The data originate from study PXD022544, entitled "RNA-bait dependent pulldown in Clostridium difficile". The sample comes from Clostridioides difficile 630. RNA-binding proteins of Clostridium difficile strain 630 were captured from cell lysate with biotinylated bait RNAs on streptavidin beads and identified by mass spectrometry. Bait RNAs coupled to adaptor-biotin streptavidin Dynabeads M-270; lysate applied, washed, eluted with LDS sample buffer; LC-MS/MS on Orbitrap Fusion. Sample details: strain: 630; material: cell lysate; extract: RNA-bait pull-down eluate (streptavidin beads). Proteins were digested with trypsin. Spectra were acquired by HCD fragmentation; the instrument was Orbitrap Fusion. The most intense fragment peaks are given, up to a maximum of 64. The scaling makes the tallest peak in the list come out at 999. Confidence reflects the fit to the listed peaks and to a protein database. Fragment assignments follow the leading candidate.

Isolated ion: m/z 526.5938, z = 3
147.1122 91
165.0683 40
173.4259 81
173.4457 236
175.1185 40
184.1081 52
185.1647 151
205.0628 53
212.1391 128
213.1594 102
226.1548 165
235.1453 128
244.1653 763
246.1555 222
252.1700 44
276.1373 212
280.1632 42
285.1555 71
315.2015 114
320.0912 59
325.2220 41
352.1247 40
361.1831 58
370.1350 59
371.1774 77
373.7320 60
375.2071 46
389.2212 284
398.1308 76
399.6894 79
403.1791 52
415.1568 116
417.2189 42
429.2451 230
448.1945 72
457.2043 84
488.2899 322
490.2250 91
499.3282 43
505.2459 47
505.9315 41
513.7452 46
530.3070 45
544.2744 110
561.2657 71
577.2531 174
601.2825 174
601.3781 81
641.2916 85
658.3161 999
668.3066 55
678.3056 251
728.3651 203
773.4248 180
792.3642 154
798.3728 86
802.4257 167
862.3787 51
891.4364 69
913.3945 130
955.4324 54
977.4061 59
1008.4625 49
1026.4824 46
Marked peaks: 147.1122 -> y_1+ | 185.1647 -> internal-IV-CO | 205.0628 -> internal-GM[Oxidation] | 212.1391 -> b_2-CH4SO+ | 213.1594 -> internal-IV | 226.1548 -> y_2-H2O+ | 244.1653 -> y_2+ | 276.1373 -> b_2+ | 315.2015 -> y_3+ | 320.0912 -> internal-DGM[Oxidation] | 325.2220 -> b_3-CH4SO+ | 371.1774 -> y_8-CH4SO++ | 389.2212 -> b_3+ | 403.1791 -> y_8++ | 429.2451 -> y_4+ | 488.2899 -> b_4+ | 544.2744 -> y_5+ | 601.2825 -> y_6+ | 601.3781 -> b_5+ | 641.2916 -> y_7-NH3+ | 658.3161 -> y_7+ | 773.4248 -> b_7+ | 798.3728 -> y_9-CH4SO+ | 862.3787 -> y_9+ | 913.3945 -> y_10-CH4SO+ | 977.4061 -> y_10+ | 1026.4824 -> y_11-CH4SO+
Assignment: M[Oxidation]KIVIDGM[Oxidation]GGDNAPK
Reliability: almost certain
Elemental formula: C65H112N18O23S2
Error: +0.4 ppm
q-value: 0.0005
Source protein: Phosphate acyltransferase (plsX, Q18B41)
Residues: 1-15
Precursor neutral mass: 1576.760 Da